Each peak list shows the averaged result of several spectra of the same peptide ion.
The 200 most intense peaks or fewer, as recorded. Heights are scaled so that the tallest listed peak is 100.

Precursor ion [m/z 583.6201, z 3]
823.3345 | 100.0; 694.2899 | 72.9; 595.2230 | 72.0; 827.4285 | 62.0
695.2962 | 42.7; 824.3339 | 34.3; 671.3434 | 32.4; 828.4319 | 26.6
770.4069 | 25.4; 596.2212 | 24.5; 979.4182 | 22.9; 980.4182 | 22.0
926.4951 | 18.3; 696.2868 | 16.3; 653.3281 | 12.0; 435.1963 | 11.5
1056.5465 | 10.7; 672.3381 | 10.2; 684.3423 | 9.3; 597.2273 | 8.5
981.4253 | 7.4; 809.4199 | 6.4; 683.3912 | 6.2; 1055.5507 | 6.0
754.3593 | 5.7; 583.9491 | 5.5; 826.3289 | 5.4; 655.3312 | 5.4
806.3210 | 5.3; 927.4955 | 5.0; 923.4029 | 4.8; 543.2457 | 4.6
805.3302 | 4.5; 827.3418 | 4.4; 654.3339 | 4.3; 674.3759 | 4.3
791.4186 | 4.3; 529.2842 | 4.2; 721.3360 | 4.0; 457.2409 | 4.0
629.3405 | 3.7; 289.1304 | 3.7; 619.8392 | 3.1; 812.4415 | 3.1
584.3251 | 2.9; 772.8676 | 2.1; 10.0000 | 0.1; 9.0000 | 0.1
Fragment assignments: y3 +EMR (435.1963); y4 +C(cam) (595.2230); y5 +V (694.2899); y6 +E (823.3345); y8 +GV (979.4182); b6 (671.3434); b7 +V (770.4069); b8 +G (827.4285); b9 +V (926.4951); y2-NH3 (289.1304); b6-H2O (653.3281); b8-H2O (809.4199); y4 iso1 (596.2212); y4 iso2 (597.2273); b6-H2O iso1 (654.3339); b6 iso1 (672.3381); y5 iso1 (695.2962); y6 iso1 (824.3339); b8 iso1 (828.4319); b9 iso1 (927.4955); y8 iso1 (980.4182); y8 iso2 (981.4253)
Suggested sequence: GWKPTTVGVEVC(cam)EMR (almost certain, 99%)
PTMs: carbamidomethylation on C12 | Chemical formula: C75H121N21O23S2 | Calculated monoisotopic mass: 1747.8386 Da | Explained intensity: 83% | Backbone bonds with an ion: 7 of 14

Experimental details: The sample was prepared from Zea mays. The technique used to fragment the peptides was CID.